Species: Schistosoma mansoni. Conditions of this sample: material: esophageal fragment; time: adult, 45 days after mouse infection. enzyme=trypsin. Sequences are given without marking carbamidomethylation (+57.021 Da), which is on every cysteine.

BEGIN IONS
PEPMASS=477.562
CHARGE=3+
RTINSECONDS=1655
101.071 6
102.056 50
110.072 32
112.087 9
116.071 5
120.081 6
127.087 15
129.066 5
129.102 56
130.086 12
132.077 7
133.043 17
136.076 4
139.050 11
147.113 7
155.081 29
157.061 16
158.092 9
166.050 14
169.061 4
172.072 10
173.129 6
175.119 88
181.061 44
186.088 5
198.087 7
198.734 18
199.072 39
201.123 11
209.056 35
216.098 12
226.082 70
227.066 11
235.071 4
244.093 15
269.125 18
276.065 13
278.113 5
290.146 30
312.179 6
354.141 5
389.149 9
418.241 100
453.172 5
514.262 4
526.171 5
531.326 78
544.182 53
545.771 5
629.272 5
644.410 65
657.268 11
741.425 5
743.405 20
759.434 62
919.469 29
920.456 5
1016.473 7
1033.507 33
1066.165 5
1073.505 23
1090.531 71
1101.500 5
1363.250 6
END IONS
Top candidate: ENPGNCDLIKDR, probability 0.99
Mods: only the fixed ones | Elemental formula: C57H95N19O22S | Cleavages seen: 10 of 11 | Protein match: Glycos_transf_1 domain-containing protein (A0A5K4F0U1) | Observed mass: 1429.664 Da | Order not fixed by the main ion series: E1-N2
Fragment ions:
  102.056 a1
  112.087 imm(R-NH3)
  127.087 int(PG-CO)
  133.043 imm(C(cam))
  155.081 int(PG)
  158.092 y1-NH3
  172.072 int(GN)
  175.119 y1
  216.098 a2
  226.082 b2-H2O
  227.066 b2-NH3
  244.093 b2
  269.125 int(NPG)
  276.065 int(CD)
  290.146 y2
  389.149 int(CDL)
  418.241 y3
  531.326 y4
  544.182 int(PGNCD)
  545.771 y9²⁺
  644.410 y5
  657.268 int(PGNCDL)
  741.425 y6-H2O
  759.434 y6
  919.469 y7
  1033.507 y8
  1073.505 y9-NH3
  1090.531 y9